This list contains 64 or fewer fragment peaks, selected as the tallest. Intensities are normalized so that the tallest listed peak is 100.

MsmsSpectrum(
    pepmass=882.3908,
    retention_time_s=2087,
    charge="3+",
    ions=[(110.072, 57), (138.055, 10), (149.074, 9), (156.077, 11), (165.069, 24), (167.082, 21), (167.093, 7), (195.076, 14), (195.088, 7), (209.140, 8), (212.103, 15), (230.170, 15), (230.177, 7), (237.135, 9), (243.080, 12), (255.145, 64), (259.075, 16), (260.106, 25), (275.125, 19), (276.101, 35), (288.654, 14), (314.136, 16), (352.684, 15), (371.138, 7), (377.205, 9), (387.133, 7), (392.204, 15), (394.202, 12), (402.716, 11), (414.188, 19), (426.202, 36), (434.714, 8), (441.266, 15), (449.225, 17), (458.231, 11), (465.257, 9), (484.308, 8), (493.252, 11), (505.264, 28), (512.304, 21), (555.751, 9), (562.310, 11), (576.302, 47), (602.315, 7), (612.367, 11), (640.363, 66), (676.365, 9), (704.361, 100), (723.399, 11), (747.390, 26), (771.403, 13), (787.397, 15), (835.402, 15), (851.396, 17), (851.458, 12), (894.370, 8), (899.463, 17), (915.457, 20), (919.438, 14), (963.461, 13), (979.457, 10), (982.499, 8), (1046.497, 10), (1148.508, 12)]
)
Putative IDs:
- (tmt)-M(ox)QAQMQM(ox)QMQGGDGDGGALGHHV [55%]
- (tmt)-M(ox)QAQM(ox)QMQMQGGDGDGGALGHHV [40%]
The peaks do not settle the modification site.
Observed mass: 2644.151 Da
Matched peaks, assuming the first: immonium H at 110.072, tag ion at 230.170, y2-H2O at 237.135, y2 at 255.145, b1 at 377.205, y3 at 392.204, b2-CH4SO at 441.266, y4 at 449.225, b2 at 505.264, b3-CH4SO at 512.304, y5 at 562.310, b3 at 576.302, b4-CH4SO at 640.363, a4 at 676.365, b4 at 704.361, y8 at 747.390, b5-CH4SO at 771.403, b5 at 835.402, b6-CH4SO at 899.463, y10 at 919.438, b6 at 963.461, b7-CH4SO at 1046.497, y13 at 1148.508

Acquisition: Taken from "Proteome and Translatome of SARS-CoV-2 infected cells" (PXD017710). The specimen is from Homo sapiens. Protein cleavage by trypsin. MS instrument: Q Exactive HF | fragmentation: HCD.